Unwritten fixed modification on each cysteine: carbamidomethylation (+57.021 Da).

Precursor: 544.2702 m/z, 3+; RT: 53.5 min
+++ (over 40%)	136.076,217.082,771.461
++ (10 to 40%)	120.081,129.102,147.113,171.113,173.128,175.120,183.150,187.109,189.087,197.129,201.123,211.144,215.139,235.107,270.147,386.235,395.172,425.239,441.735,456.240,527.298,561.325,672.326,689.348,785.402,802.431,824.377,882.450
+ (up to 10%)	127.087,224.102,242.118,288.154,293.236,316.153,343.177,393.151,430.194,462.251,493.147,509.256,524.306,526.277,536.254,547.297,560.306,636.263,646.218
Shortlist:
1) DKNDYLPLYSSSTK, 90%
Elemental formula: C72H111N17O26; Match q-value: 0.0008; Taxon: Homo sapiens
Ions assigned: 147.11: y(1); 509.26: y(5); 672.33: y(6); 785.40: y(7); 882.45: y(8); 441.74: y(8)^2; 636.26: b(5); 129.10: y(1)-H2O; 136.08: Y immonium

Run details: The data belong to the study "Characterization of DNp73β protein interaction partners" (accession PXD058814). Taxon: Homo sapiens. The sample: strain: Saos-2; material: cells; extract: co-immunoprecipitate. The proteins were cleaved with trypsin. MS/MS on Q Exactive HF, fragmentation by HCD.